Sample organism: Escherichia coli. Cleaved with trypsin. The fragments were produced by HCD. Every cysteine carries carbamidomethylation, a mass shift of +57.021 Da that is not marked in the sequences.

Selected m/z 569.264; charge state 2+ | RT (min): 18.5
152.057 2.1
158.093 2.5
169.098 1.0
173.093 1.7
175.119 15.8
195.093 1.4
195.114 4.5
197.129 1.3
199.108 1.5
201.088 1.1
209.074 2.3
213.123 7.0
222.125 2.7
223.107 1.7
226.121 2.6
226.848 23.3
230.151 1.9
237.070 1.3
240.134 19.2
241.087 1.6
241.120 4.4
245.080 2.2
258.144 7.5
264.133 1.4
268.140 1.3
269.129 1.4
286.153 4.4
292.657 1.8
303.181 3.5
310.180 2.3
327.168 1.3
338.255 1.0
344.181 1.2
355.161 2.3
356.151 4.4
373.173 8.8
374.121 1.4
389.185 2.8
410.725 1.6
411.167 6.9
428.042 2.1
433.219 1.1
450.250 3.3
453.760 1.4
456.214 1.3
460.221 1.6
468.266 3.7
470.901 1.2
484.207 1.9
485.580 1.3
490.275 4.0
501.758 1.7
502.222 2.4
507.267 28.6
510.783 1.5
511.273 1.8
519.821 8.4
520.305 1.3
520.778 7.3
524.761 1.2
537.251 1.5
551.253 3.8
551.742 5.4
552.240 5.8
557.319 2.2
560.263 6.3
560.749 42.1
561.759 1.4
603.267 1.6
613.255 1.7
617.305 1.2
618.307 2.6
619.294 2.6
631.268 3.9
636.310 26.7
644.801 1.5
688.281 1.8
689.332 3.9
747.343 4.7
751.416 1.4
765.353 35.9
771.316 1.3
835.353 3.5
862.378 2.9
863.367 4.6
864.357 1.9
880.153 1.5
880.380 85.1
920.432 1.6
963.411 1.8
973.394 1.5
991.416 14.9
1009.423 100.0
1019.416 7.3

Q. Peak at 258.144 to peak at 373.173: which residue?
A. Difference 115.029, in line with aspartate (D) (residue mass 115.027).

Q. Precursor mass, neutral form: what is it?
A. 1136.513 Da, the result of (m/z minus 1.00728) times 2.

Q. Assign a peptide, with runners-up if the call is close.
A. KEDEEGFQR - 99%

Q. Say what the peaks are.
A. {"175.12": "y1 +R", "303.18": "y2 +Q", "450.25": "y3 +F", "507.27": "y4 +G", "636.31": "y5 +E", "765.35": "y6 +E", "880.38": "y7 +D", "1009.42": "y8 +E", "258.14": "b2 +KE", "373.17": "b3 +D", "502.22": "b4 +E", "631.27": "b5 +E", "688.28": "b6 +G", "835.35": "b7 +F", "963.41": "b8 +Q", "158.09": "y1-NH3", "286.15": "y2-NH3", "433.22": "y3-NH3", "618.31": "y5-H2O", "619.29": "y5-NH3", "747.34": "y6-H2O", "862.38": "y7-H2O", "863.37": "y7-NH3", "991.42": "y8-H2O", "240.13": "b2-H2O", "241.12": "b2-NH3", "355.16": "b3-H2O", "356.15": "b3-NH3", "484.21": "b4-H2O", "613.26": "b5-H2O", "230.15": "a2", "603.27": "a5", "560.26": "p-H2O++", "560.75": "p-NH3++", "245.08": "internal-ED", "374.12": "internal-EDE"}

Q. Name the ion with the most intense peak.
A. Assignment for m/z 1009.423: y8, i.e. the last 8 residues (EDEEGFQR), charge 1+.